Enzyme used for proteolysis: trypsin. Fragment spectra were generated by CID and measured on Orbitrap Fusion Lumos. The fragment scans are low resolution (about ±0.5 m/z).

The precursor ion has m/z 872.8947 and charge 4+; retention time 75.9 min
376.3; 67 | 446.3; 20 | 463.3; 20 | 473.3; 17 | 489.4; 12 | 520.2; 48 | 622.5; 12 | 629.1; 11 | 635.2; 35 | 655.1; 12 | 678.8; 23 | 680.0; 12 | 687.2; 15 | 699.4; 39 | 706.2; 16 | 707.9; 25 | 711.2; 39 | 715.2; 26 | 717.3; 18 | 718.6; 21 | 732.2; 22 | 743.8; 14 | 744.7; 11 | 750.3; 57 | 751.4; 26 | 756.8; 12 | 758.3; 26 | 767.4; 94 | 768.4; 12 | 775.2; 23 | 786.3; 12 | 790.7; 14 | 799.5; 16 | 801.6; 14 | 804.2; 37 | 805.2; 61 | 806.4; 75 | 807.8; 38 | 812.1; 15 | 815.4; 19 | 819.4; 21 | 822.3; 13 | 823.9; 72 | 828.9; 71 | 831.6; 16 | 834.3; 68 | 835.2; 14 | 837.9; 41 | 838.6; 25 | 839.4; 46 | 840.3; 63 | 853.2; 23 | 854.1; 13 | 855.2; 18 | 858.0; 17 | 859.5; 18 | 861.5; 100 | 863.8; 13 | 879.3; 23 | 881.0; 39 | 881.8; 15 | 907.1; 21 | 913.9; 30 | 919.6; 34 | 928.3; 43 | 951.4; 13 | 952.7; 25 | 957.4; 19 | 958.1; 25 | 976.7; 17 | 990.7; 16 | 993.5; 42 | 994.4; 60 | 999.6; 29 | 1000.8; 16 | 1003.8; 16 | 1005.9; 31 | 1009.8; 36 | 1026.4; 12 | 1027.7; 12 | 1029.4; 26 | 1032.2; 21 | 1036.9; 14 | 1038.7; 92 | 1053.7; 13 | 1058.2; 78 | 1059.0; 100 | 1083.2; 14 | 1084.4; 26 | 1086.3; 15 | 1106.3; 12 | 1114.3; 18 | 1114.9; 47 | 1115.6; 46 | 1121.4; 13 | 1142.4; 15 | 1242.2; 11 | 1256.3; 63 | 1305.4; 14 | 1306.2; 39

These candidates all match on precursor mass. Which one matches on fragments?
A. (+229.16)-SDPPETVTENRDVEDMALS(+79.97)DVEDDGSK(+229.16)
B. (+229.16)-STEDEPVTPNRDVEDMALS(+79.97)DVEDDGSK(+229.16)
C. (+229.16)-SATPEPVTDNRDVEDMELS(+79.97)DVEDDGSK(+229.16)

Candidate C. Per candidate, the matched b and y ions number 17 for A, 17 for B and 20 for C.

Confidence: secure, 99%
Peak identities: y26³⁺ or b17²⁺ 1058.2; b13²⁺ 806.4; y1 376.3; b20²⁺ or b21-H3PO4²⁺ 1256.3; b16²⁺ or b8-H2O 994.4; y5 750.3; y3 520.2; b18²⁺ 1114.9; b15²⁺ 928.3; b11²⁺ 699.4; y4 635.2; y5 13C 751.4; b5 715.2; y6 879.3; y2 463.3; b21²⁺ 1305.4; b12²⁺ 756.8